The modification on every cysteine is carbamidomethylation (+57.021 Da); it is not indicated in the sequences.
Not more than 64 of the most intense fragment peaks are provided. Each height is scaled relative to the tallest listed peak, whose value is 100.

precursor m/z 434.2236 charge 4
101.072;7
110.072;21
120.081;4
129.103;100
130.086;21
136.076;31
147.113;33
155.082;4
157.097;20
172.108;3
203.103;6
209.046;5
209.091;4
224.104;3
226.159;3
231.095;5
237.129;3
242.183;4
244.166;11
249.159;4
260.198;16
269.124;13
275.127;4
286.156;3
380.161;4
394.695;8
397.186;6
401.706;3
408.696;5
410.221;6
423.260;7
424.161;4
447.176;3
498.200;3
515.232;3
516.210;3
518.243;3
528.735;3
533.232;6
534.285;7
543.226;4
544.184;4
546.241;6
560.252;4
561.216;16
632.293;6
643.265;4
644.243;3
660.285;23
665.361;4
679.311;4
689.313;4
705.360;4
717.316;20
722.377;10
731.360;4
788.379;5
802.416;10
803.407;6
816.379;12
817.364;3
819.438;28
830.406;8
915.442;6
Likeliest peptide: VGVNGDHHVPGNQYLK
Conf.: near certain
Modifications: none; Theoretical neutral mass: 1732.8645 Da; Mass error: +0.4 ppm; Backbone bonds with an ion: 9 of 15; Source protein: Phospholipid phosphatase-related protein type 4 (Plppr4, Q7TMB7); Location: 490-505; Organism: Rattus norvegicus; Residues whose order the peaks leave open: V1-G2, V3-H7, N12-Q13
Labelled peaks: 101.072 (imm(Q)) | 110.072 (imm(H)) | 129.103 (a2) | 130.086 (y1-NH3) | 136.076 (imm(Y)) | 147.113 (y1) | 155.082 (int. PG) | 157.097 (b2) | 260.198 (y2) | 269.124 (int. PGN) | 275.127 (int. HH) | 397.186 (int. PGNQ) | 401.706 (y7-NH3^2+) | 408.696 (b8^2+) | 410.221 (y7^2+) | 423.260 (y3) | 447.176 (int. GDHH) | 534.285 (y4-NH3) | 665.361 (y5) | 679.311 (b7) | 705.360 (y6-NH3) | 722.377 (y6) | 788.379 (a8) | 802.416 (y7-NH3) | 816.379 (b8) | 819.438 (y7) | 915.442 (b9)

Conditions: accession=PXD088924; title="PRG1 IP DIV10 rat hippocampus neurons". Source organism: Rattus norvegicus. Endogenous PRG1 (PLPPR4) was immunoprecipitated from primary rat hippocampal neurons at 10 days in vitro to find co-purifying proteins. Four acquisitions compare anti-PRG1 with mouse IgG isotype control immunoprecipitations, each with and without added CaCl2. Sample conditions: material: primary hippocampal neurons, immunoprecipitate; time: 10 days in vitro. Protease for the digest: trypsin. Spectra were acquired on Q Exactive HF-X. Multiply charged fragments may be listed at their singly charged m/z, since the data were charge-deconvoluted.